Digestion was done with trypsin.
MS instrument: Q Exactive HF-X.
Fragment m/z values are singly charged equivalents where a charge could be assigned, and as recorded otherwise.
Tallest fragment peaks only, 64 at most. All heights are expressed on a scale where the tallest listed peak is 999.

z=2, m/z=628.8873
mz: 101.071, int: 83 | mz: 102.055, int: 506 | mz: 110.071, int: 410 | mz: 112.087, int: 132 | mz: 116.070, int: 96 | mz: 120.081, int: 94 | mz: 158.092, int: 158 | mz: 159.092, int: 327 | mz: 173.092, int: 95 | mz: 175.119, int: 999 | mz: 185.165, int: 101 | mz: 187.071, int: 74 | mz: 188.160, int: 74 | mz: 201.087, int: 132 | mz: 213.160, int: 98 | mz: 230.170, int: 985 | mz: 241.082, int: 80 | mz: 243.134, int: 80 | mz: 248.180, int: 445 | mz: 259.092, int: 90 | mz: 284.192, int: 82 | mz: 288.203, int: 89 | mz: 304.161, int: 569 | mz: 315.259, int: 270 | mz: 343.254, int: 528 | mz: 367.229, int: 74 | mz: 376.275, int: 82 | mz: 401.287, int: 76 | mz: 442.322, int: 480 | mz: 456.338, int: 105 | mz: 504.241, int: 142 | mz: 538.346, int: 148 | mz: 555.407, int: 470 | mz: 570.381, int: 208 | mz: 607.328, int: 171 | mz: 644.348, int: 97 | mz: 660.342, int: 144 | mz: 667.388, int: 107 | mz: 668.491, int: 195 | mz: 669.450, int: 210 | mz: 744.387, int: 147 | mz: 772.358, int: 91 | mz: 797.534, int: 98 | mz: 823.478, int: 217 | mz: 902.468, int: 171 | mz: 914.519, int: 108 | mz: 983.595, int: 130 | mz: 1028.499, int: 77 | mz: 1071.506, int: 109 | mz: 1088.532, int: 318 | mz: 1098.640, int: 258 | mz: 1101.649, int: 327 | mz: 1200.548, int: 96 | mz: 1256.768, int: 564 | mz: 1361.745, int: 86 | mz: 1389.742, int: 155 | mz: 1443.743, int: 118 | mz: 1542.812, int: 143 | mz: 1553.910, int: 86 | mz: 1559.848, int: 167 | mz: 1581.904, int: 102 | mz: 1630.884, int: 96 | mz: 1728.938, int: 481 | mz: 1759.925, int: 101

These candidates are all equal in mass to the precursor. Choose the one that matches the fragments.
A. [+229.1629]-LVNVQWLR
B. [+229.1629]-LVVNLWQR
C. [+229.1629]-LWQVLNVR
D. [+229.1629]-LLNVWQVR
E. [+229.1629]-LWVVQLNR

Answer: D

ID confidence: confident
Matched peaks: 175.119 [y1] | 914.519 [y7] | 343.254 [b1] | 456.338 [b2] | 570.381 [b3] | 669.450 [b4] | 983.595 [b6] | 158.092 [y1-NH3] | 315.259 [a1] | 1256.768 [precursor] | 101.071 [imm(Q)] | 112.087 [imm(R-NH3)] | 159.092 [imm(W)] | 230.170 [whole tag]